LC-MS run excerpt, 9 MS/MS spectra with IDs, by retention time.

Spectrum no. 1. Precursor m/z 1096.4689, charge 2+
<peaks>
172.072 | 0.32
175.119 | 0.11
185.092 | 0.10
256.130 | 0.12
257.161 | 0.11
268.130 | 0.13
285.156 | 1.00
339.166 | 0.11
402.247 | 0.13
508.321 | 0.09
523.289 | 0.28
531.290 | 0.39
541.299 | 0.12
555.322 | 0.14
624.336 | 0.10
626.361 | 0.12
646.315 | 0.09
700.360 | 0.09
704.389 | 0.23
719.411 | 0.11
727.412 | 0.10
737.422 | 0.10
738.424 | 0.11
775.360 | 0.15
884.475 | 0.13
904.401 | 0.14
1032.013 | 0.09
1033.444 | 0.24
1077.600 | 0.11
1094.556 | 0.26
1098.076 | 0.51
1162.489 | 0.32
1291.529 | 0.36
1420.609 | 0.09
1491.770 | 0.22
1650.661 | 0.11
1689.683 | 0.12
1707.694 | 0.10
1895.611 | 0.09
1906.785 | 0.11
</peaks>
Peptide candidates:
* NGLAEGTEQEEEEEDEQVR as its M+1 isotope 0.90
Organism: Homo sapiens
Interpreted peaks: 285.16: b3; 531.29: y4; 1291.53: y10; 1162.49: y9; 172.07: b2; 1033.44: y8; 775.36: y6; 904.40: y7; 402.25: y3; 268.13: b3-NH3; 1689.68: y14-NH3; 339.17: b4-NH3; 175.12: y1; 1906.79: y16; 257.16: a3; 646.32: y5

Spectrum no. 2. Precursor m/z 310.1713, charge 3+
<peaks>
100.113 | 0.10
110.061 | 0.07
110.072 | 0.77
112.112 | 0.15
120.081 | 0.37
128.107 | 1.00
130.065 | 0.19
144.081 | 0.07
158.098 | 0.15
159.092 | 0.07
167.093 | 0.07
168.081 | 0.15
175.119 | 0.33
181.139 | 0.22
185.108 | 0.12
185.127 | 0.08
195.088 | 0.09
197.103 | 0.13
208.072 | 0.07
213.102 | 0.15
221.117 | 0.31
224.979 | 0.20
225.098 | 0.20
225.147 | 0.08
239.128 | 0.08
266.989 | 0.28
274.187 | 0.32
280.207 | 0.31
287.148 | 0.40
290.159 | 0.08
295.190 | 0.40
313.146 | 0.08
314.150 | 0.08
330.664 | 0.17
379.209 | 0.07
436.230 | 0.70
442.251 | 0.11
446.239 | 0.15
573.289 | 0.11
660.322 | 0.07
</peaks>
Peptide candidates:
* [Acetyl]-ILSHGGFR 0.99
Organism: Homo sapiens
Interpreted peaks: 128.11: a1; 110.07: imm. H; 436.23: y4; 287.15: y5^2; 120.08: imm. F; 175.12: y1; 225.10: internal SH; 330.66: y6^2; 197.10: internal SH-CO; 573.29: y5; 195.09: internal HG; 167.09: internal HG-CO; 660.32: y6; 379.21: y3

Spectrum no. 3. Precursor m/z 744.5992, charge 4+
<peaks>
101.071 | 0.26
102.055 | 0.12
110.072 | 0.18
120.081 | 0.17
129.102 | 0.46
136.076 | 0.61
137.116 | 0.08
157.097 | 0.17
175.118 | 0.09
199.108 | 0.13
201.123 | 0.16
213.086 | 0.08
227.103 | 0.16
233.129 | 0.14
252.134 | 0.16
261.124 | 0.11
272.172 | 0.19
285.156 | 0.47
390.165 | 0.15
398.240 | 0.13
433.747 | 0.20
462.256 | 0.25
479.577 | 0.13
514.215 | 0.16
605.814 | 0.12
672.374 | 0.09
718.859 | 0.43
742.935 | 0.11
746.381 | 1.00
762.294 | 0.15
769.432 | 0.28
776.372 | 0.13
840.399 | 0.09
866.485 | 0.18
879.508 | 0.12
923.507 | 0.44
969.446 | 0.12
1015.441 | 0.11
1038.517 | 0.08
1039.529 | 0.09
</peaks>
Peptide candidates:
* GVQLYDTPYEEQDPETADGPPSGQKPR as its M+1 isotope 0.90
Organism: Homo sapiens
Interpreted peaks: 136.08: imm. Y; 285.16: b3; 129.10: a2; 923.51: y9; 718.86: y14^2; 769.43: y7; 101.07: imm. Q; 462.26: y9^2; 433.75: y8^2; 272.17: y2; 866.49: y8; 157.10: b2; 227.10: internal PE; 252.13: internal GPP; 514.22: internal PETAD; 390.17: internal PYE; 762.29: internal PYEEQD; 233.13: internal PY-CO; 776.37: y15^2; 479.58: y14^3; 398.24: b4; 199.11: internal TP; 605.81: y12^2; 969.45: y18^2; 102.06: imm. E; 261.12: internal PY; 672.37: y6; 175.12: y1; 840.40: y16^2; 213.09: internal DP

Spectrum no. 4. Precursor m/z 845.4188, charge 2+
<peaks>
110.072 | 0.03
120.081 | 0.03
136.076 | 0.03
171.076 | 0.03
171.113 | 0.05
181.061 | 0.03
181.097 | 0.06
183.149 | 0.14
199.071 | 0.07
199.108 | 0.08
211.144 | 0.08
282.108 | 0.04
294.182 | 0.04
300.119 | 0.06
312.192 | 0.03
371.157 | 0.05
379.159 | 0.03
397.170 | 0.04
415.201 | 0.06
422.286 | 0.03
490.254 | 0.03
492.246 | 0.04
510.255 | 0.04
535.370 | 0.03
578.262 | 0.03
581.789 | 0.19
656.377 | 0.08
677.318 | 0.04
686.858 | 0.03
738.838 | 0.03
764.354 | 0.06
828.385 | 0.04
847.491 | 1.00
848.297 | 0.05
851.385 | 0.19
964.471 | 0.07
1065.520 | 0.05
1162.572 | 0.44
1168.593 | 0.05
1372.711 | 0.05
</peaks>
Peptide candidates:
* [Acetyl]-SSTPLPTISSSAENTR 0.90
Organism: Homo sapiens
Interpreted peaks: 1162.57: y11; 581.79: y11^2; 851.39: y8; 964.47: y9; 199.07: b2-H2O; 764.35: y7; 300.12: b3-H2O; 1372.71: y13; 1065.52: y10; 510.26: b5-H2O; 294.18: internal TPL-H2O; 397.17: b4-H2O; 677.32: y6; 686.86: y13^2; 312.19: internal TPL

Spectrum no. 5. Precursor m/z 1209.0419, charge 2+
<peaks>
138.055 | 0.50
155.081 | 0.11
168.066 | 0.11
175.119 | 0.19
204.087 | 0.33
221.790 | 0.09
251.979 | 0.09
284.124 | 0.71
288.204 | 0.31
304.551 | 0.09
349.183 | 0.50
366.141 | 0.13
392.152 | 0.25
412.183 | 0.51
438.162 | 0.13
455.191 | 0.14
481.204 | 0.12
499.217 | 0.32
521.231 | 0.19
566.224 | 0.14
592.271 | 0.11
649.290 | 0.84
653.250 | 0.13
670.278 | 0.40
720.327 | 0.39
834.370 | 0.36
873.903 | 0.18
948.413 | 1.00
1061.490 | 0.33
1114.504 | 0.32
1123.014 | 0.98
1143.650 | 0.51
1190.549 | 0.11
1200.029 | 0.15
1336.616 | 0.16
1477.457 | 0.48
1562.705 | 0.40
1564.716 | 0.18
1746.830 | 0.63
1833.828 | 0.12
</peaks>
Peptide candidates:
* GNPGEQSPSPEQFINNAGAGDSSR as its M+1 isotope 0.90
Organism: Homo sapiens
Interpreted peaks: 948.41: y10; 1123.01: y22^2; 649.29: y7; 284.12: internal PGE; 1746.83: y17; 412.18: internal PGEQ; 349.18: y3; 1562.71: y15; 670.28: b7; 720.33: y8; 834.37: y9; 1061.49: y11; 1114.50: y22-NH3^2; 499.22: internal PGEQS; 175.12: y1; 521.23: y5; 1564.72: b15-H2O; 873.90: y17^2; 1336.62: y13; 1200.03: precursor-NH3^2; 455.19: b5; 566.22: b6-NH3; 653.25: b7-NH3; 438.16: b5-NH3; 1833.83: y18; 1190.55: y12-H2O; 592.27: y6; 155.08: internal PG

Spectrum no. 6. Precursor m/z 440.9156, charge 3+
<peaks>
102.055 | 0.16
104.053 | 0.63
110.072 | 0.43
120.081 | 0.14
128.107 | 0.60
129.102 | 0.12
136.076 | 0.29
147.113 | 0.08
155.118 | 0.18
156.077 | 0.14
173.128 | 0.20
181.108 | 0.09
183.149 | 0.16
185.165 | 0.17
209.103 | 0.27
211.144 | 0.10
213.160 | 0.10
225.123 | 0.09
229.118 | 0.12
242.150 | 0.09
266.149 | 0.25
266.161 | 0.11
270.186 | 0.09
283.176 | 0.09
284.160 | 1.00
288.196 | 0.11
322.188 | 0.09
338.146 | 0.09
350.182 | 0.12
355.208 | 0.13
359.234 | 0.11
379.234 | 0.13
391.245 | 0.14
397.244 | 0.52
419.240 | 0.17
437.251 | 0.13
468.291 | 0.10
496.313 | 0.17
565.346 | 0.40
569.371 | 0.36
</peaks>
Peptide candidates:
* [Acetyl]-LQIVEMPLAHK 0.99
Organism: Homo sapiens
Interpreted peaks: 284.16: b2; 104.05: imm. M; 128.11: a1; 397.24: b3; 110.07: imm. H; 565.35: y5; 209.10: internal AH; 266.15: b2-H2O; 419.24: internal PLAH; 185.17: internal IV-CO; 496.31: b4; 102.06: imm. E; 183.15: internal PL-CO; 355.21: y3; 379.23: b3-H2O; 129.10: y1-H2O; 229.12: internal VE; 266.16: y2-H2O; 211.14: internal PL; 468.29: y4; 213.16: internal IV; 322.19: internal LAH; 283.18: y5^2; 181.11: internal AH-CO; 242.15: internal QI; 147.11: y1

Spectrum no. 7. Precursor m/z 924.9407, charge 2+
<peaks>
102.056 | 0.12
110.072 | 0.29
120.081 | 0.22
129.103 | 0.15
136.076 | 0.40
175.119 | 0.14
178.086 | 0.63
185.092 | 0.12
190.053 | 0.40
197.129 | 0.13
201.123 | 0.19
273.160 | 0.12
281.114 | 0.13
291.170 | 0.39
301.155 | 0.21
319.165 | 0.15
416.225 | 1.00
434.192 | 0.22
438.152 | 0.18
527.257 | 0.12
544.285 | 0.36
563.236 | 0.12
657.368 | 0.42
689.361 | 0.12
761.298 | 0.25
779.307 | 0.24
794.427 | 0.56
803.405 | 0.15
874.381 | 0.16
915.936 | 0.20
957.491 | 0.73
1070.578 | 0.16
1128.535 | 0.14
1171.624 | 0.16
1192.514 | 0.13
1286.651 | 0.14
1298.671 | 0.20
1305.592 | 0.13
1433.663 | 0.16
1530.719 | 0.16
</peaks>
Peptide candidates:
* [Acetyl]-YLDEDTIYHLQPSGR 0.99
Organism: Homo sapiens
Interpreted peaks: 416.23: y4; 957.49: y8; 178.09: a1; 794.43: y7; 657.37: y6; 136.08: imm. Y; 291.17: a2; 544.29: y5; 110.07: imm. H; 761.30: b6-H2O; 779.31: b6; 434.19: b3; 301.16: b2-H2O; 915.94: precursor-H2O^2; 1530.72: b12; 874.38: b7-H2O; 1070.58: y9; 1171.62: y10; 1433.66: b11; 319.17: b2; 175.12: y1; 1286.65: y11; 1192.51: b9; 1305.59: b10; 563.24: b4; 185.09: internal PS; 102.06: imm. E; 527.26: y5-NH3

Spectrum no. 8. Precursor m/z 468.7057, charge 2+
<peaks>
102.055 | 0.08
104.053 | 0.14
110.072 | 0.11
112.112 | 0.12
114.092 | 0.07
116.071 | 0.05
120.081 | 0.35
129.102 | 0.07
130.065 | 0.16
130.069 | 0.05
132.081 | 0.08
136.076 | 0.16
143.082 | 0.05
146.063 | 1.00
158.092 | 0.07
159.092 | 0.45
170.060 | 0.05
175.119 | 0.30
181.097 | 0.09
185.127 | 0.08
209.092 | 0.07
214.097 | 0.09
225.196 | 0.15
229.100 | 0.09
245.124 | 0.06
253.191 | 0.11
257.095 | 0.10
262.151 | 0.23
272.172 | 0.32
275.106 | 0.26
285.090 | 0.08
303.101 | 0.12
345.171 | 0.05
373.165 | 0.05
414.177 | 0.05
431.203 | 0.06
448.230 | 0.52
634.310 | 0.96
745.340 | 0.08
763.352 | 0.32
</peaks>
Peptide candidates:
* [Acetyl]-MEWWSR 0.99
Organism: Homo sapiens
Interpreted peaks: 146.06: a1; 634.31: y4; 448.23: y3; 159.09: imm. W; 763.35: y5; 175.12: y1; 275.11: a2; 262.15: y2; 104.05: imm. M; 303.10: b2; 745.34: y5-H2O; 285.09: b2-H2O; 102.06: imm. E; 158.09: y1-NH3; 245.12: y2-NH3; 431.20: y3-NH3; 345.17: internal WW-CO; 373.17: internal WW

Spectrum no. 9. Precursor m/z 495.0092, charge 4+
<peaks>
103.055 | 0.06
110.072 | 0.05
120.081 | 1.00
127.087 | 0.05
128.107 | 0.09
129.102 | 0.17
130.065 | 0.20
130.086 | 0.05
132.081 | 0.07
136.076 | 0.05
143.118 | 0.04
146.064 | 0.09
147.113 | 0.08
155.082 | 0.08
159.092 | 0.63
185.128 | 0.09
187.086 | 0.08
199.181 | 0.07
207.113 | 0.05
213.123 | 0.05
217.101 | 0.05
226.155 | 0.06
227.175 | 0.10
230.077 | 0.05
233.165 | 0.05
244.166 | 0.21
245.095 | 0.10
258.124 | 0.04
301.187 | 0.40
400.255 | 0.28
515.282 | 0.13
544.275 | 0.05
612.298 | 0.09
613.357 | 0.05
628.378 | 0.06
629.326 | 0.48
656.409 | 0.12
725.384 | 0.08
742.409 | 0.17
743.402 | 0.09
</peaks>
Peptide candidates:
* KKEDELWASFLNDVGPK as its M+1 isotope 0.90
Organism: Homo sapiens
Interpreted peaks: 120.08: imm. F; 159.09: imm. W; 629.33: y6; 301.19: y3; 400.26: y4; 244.17: y2; 129.10: b2^2; 742.41: y7; 515.28: y5; 612.30: b5-H2O; 147.11: y1; 725.38: b6-H2O; 155.08: internal GP; 226.16: y2-H2O; 230.08: internal ND; 127.09: internal GP-CO; 544.28: b9^2; 130.09: y1-NH3; 258.12: internal WA

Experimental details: The sample derives from Homo sapiens. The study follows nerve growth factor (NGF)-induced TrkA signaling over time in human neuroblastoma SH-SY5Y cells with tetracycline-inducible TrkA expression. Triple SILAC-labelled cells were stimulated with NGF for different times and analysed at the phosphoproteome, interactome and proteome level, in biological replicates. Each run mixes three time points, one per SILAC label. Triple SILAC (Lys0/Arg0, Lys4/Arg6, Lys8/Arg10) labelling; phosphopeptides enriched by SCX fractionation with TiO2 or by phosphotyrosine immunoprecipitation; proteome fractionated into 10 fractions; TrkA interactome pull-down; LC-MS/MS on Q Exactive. Recorded for this sample: strain: SH-SY5Y; material: cells; genotype: tetracycline-inducible TrkA expression, induced; treatment: NGF, unstimulated control (SILAC mix); method: Q Exactive, triple SILAC labelling; extract: whole proteome, fractionated; silac time points: 0, 24, 48 h; fraction: F7. Enzyme used for proteolysis: trypsin. Peptides were fragmented with HCD.